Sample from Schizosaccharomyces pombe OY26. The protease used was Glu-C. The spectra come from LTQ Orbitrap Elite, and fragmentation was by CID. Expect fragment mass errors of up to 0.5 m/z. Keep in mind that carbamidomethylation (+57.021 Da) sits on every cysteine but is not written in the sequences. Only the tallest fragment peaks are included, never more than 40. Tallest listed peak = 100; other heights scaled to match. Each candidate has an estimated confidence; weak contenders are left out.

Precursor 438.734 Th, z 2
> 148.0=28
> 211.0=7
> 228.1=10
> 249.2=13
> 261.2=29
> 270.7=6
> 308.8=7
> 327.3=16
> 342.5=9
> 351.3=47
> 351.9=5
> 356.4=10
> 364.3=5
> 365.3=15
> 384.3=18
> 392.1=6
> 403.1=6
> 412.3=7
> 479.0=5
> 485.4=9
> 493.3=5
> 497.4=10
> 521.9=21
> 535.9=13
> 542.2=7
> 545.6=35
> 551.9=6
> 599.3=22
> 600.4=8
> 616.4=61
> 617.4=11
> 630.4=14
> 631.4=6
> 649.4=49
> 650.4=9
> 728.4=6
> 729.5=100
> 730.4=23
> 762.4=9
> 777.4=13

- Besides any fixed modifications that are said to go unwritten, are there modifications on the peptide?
  No, none.

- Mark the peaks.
  148.0 -> y_1 | 211.0 -> b_2-NH3 | 228.1 -> b_2 | 261.2 -> y_2 | 308.8 -> b_5(2+) | 356.4 -> a_3 or b_6-H2O(2+) | 365.3 -> b_6(2+) | 384.3 -> b_3 | 392.1 -> y_3 | 485.4 -> b_4 | 493.3 -> y_4 | 599.3 -> b_5-NH3 | 600.4 -> b_5-NH3 13C | 616.4 -> b_5 | 617.4 -> b_5 13C | 649.4 -> y_5 | 650.4 -> y_5 13C | 729.5 -> b_6 | 730.4 -> b_6 13C | 777.4 -> y_6

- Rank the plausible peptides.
  VQRTMLE
Conf.: secure, 99%

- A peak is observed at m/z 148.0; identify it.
  The ion at m/z 148.0 is y_1, corresponding to the last residue (E), charge 1+.

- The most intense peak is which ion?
  m/z 729.5 corresponds to b_6, i.e. the first 6 residues (VQRTML), charge 1+.

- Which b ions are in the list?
  b2, b3, b4, b5 and b6.